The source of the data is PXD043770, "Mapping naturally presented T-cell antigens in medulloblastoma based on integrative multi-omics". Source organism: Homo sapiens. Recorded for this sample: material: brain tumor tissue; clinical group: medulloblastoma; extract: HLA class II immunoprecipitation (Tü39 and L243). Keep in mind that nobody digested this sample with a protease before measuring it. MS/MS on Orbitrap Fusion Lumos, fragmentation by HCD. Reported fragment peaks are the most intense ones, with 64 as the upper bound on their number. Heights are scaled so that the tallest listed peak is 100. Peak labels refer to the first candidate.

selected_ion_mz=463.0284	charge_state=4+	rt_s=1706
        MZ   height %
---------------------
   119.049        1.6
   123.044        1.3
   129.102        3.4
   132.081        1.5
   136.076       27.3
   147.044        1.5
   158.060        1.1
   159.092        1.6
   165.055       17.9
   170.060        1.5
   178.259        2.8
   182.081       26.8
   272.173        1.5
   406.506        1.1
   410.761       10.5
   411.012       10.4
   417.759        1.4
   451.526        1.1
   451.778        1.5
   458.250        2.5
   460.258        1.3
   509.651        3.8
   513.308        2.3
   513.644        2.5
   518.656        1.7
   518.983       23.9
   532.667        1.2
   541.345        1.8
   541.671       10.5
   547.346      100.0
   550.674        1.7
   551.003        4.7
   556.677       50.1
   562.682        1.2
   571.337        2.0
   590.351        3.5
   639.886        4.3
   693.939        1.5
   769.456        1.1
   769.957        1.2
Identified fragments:
mz,ion
182.081,y1 +Y
590.351,y10 2+
639.886,y11 2+ +V
769.957,y13 2+ +FL
513.644,y13 3+
458.250,b4
571.337,b5 +L
518.983,b14 3+
556.677,b15 3+ +L
769.456,b14-NH3 2+
136.076,immonium Y
Best candidate: PRGFLVKRTKRTGGLY
Confidence: probable
Mods: none | Calculated mass: 1848.0846 Da | Protein: Insulinoma-associated protein 2 (INSM2, Q96T92) | Location: 2-17 | Species: Homo sapiens